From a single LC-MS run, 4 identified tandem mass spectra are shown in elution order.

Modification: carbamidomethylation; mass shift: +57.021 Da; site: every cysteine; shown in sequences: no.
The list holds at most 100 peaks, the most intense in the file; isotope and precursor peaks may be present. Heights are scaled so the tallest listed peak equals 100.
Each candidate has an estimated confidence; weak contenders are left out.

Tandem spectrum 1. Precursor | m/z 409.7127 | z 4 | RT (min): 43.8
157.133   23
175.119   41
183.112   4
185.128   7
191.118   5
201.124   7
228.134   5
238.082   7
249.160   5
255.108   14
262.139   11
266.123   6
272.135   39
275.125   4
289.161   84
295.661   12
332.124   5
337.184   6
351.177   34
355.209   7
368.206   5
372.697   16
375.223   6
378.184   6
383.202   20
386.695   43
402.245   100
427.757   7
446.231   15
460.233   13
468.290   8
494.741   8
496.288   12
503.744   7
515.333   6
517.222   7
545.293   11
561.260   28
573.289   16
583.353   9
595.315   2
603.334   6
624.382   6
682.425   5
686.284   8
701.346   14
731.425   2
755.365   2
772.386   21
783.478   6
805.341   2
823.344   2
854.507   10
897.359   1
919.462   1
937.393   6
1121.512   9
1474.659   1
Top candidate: ALNHHQAFSDIINR (confidence 99%)
Error: -3.7 ppm; Bond coverage: 10 of 13
Peaks accounted for:
175.119: y1
289.161: y2
402.245: y3
515.333: y4
185.128: b2
573.289: b5
701.346: b6
351.177: b6^2+
772.386: b7
386.695: b7^2+
460.233: b8^2+
503.744: b9^2+
1121.512: b10
561.260: b10^2+
272.135: y2-NH3
378.184: b7-NH3^2+
494.741: b9-H2O^2+
157.133: a2
545.293: a5
228.134: int(LN)
266.123: int(HQ)
275.125: int(HH)
517.222: int(NHHQ)

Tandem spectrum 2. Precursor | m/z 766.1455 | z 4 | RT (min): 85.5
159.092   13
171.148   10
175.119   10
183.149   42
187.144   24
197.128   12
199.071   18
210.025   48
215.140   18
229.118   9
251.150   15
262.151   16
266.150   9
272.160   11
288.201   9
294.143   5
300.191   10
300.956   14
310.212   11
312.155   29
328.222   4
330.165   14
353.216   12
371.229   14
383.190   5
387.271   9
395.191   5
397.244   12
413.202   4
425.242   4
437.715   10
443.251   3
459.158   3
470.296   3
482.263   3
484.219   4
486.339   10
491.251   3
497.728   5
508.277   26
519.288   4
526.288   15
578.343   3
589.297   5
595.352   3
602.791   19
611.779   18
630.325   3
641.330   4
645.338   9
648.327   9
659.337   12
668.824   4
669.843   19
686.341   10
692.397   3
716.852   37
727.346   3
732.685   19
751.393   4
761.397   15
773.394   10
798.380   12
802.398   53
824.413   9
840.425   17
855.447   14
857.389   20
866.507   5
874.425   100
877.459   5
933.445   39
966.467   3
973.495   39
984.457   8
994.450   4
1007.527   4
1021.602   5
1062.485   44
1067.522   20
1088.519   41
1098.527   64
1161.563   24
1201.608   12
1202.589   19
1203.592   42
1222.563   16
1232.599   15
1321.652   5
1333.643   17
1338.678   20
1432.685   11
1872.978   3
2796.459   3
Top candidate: ESLLTLPLPNRPGGYDHLDVPEEKESR (confidence 99%)
Error: +0.4 ppm; Bond coverage: 13 of 26
Peaks accounted for:
175.119: y1
262.151: y2
519.288: y4
648.327: y5
874.425: y7
437.715: y7^2+
973.495: y8
1088.519: y9
1201.608: y10
1338.678: y11
669.843: y11^2+
727.346: y12^2+
802.398: y21^3+
330.165: b3
443.251: b4
630.325: y5-H2O
857.389: y7-NH3
1321.652: y11-NH3
199.071: b2-H2O
312.155: b3-H2O
425.242: b4-H2O
526.288: b5-H2O
310.212: int(LLT-H2O)
328.222: int(LLT)
578.343: int(PLPNR)

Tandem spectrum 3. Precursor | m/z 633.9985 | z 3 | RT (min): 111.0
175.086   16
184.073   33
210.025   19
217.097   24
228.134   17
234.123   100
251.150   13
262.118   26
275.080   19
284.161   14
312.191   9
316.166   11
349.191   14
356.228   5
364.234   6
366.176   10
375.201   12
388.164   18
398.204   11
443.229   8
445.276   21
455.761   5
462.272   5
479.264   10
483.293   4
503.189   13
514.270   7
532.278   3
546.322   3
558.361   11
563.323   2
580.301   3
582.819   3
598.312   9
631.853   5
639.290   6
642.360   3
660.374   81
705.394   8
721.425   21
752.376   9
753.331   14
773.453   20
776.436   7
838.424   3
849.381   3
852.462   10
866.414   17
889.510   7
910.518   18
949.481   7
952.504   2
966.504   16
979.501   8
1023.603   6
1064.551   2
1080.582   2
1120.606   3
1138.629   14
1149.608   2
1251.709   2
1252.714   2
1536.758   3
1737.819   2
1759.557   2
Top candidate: NFINCIDIHIPTLMAK (confidence 99%)
Error: -0.5 ppm; Bond coverage: 11 of 15; Protein match: Apolipoprotein B-100 (LOC106571178, A0A1S3M854); Position in protein: 2094-2109; Organism: Salmo salar
Peaks accounted for:
349.191: y3
462.272: y4
563.323: y5
660.374: y6
773.453: y7
910.518: y8
455.761: y8^2+
1023.603: y9
1138.629: y10
1251.709: y11
262.118: b2
375.201: b3
642.360: y6-H2O
1120.606: y10-H2O
234.123: a2
312.191: int(IPT)
316.166: int(LMA)
364.234: int(IHI)
366.176: int(DIH)
388.164: int(INC)
443.229: int(PTLM)
479.264: int(IDIH)
503.189: int(NCID)
514.270: int(PTLMA)
1252.714: y11 iso1

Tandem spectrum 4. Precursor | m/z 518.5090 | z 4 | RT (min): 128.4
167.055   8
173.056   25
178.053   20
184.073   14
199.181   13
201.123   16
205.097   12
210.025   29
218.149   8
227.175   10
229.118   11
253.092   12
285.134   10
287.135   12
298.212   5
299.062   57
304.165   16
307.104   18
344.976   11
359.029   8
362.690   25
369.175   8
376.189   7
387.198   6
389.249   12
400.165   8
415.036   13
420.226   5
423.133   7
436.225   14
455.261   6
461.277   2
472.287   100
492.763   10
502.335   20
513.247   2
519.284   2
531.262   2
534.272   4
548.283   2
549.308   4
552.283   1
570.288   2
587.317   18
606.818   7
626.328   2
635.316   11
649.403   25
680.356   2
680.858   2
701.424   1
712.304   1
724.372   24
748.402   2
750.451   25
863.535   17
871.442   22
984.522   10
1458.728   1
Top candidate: FGVFTCFDILFHDPTVR (confidence 99%)
Error: +1.7 ppm; Bond coverage: 11 of 16; Protein match: Biotinidase (LOC106570600, A0A1S3M651); Position in protein: 220-236; Organism: Salmo salar
Peaks accounted for:
472.287: y4
587.317: y5
724.372: y6
362.690: y6^2+
871.442: y7
436.225: y7^2+
984.522: y8
492.763: y8^2+
549.308: y9^2+
606.818: y10^2+
680.356: y11^2+
205.097: b2
304.165: b3
552.283: b5
712.304: b6
455.261: y4-NH3
570.288: y5-NH3
534.272: b5-H2O
376.189: int(FDI)
423.133: int(CFD)
513.247: int(LFHD)
680.858: y11^2+ iso1

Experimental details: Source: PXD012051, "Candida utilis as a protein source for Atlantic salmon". The sample is from Salmo salar. Sample details: material: blood plasma. Digestion enzyme: trypsin. Measured on Q Exactive.